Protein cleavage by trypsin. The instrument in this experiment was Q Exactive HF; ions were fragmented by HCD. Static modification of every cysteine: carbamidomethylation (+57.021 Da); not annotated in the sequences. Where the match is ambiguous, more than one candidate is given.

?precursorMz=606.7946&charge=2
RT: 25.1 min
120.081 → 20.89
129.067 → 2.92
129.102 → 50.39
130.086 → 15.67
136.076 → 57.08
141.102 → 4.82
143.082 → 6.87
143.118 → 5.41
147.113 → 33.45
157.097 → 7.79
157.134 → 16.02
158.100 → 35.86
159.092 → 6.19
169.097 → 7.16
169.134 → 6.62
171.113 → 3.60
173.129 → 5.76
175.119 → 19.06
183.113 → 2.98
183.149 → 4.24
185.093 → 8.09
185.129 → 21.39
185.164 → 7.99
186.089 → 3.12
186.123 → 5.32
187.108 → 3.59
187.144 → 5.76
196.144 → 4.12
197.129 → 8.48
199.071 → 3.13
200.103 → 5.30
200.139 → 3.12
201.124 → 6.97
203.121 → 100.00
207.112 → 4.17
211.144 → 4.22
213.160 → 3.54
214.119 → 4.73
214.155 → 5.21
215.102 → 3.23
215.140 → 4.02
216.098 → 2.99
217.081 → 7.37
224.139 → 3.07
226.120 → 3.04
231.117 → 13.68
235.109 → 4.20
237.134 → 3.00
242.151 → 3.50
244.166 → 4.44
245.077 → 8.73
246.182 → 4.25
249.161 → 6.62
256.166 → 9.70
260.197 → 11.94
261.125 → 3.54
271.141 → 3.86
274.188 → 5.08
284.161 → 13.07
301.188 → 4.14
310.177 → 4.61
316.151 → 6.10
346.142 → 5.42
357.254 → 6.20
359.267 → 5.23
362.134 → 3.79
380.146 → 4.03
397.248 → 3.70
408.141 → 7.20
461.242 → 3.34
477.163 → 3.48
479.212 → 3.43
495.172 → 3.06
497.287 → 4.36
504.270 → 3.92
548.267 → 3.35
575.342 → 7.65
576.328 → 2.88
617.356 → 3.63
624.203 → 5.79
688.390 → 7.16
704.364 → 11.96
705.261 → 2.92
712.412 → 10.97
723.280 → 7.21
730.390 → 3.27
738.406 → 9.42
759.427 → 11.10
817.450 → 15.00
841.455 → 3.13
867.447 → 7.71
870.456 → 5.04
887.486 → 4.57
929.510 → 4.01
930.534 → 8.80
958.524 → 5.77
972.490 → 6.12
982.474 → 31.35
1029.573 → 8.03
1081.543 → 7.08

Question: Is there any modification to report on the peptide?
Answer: No, none.

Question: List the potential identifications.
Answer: MVDEYSEVIK [near certain, 99%]

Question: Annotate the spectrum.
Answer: 203.121 is a2, 136.076 is immonium Y, 129.102 is y1-H2O, 147.113 is y1, 982.474 is y8, 130.086 is y1-NH3, 231.117 is b2, 260.197 is y2, 738.406 is y6, 867.447 is y7, 575.342 is y5, 408.141 is int. DEY, 1081.543 is y9, 316.151 is int. SEV, 346.142 is b3, 359.267 is y3, 380.146 is int. EYS, 362.134 is int. EYS-H2O, 479.212 is int. YSEV, 495.172 is int. DEYS